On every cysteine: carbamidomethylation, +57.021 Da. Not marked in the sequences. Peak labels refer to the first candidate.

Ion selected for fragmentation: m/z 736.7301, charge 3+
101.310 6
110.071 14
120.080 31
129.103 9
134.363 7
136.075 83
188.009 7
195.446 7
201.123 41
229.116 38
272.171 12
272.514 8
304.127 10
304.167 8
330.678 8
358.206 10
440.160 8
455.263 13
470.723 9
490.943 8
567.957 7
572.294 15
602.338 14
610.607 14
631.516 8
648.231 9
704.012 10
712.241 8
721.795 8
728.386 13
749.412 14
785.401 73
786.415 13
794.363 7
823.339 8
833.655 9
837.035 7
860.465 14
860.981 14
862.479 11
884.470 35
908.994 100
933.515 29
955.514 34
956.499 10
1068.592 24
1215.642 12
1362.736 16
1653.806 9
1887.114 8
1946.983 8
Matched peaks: 272.17 -> y2, 572.29 -> y4, 728.39 -> y6, 785.40 -> y7, 884.47 -> y8, 955.51 -> y9, 1068.59 -> y10, 1215.64 -> y11, 1362.74 -> y12, 860.47 -> y15^2, 908.99 -> y16^2, 229.12 -> b2, 201.12 -> a2, 455.26 -> PPFL internal, 110.07 -> Imm-H, 120.08 -> Imm-F, 136.08 -> Imm-Y
Assignment: EVYPPFLFFLAVGGVYHPR (99%)
Molecular formula: C111H154N24O24
Mass error: +5.3 ppm
Cleavages seen: 12 of 18
Species: Homo sapiens
Measured neutral mass: 2207.168 Da
Order not shown by the fragments: E1-V2, P5-L7, G14-V15, Y16-H17, P18-R19

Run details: The biological source of the sample is Homo sapiens. The technique used to fragment the peptides was HCD.